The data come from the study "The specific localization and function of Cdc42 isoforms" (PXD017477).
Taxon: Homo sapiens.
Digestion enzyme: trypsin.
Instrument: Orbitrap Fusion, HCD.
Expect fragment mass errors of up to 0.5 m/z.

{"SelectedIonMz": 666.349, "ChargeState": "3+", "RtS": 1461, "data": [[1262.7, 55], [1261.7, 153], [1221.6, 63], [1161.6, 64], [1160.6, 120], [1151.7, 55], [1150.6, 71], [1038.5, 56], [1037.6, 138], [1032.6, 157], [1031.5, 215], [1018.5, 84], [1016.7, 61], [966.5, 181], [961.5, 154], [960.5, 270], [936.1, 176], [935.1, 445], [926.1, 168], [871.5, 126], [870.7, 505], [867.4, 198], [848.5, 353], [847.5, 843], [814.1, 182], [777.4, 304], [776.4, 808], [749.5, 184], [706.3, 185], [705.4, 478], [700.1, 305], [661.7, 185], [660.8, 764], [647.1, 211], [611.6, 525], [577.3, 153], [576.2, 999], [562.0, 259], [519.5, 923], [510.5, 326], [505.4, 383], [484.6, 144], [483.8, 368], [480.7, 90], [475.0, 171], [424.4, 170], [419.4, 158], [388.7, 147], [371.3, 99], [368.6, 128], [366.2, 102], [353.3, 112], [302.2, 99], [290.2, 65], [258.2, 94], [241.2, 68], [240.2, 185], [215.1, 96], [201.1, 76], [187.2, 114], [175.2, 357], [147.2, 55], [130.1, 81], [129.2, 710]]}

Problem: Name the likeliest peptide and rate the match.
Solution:
1) KELEVHTEALAAEASKDR (99%)

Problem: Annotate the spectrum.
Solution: 175.2 is y1 | 290.2 is y2 | 505.4 is y4 | 705.4 is y6 | 776.4 is y7 | 388.7 is y7^2 | 847.5 is y8 | 424.4 is y8^2 | 960.5 is y9 | 480.7 is y9^2 | 1031.5 is y10 | 1160.6 is y11 | 1261.7 is y12 | 700.1 is y13^2 | 749.5 is y14^2 | 814.1 is y15^2 | 870.7 is y16^2 | 935.1 is y17^2 | 258.2 is b2 | 371.3 is b3 | 368.6 is b6^2 | 419.4 is b7^2 | 966.5 is b8 | 483.8 is b8^2 | 1037.6 is b9 | 519.5 is b9^2 | 1150.6 is b10 | 1221.6 is b11 | 611.6 is b11^2 | 647.1 is b12^2 | 926.1 is y17-H2O^2 | 240.2 is b2-H2O | 510.5 is b9-H2O^2 | 353.3 is y6^2 or b3-H2O | 576.2 is y5 or b10^2 | 706.3 is y6 M+1 | 777.4 is y7 M+1 | 848.5 is y8 M+1 | 961.5 is y9 M+1 | 1032.6 is y10 M+1 | 1038.5 is b9 M+1 | 1151.7 is b10 M+1 | 1161.6 is y11 M+1 | 1262.7 is y12 M+1

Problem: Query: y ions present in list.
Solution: y1, y2, y4, y6, y7, y8, y9, y10, y11, y12, y13, y14, y15, y16 and y17.

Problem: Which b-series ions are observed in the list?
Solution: b2, b3, b6, b7, b8, b9, b10, b11 and b12.

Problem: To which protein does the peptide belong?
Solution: Serine/threonine-protein kinase MRCK alpha (CDC42BPA, Q5VT25), residues 629 to 646.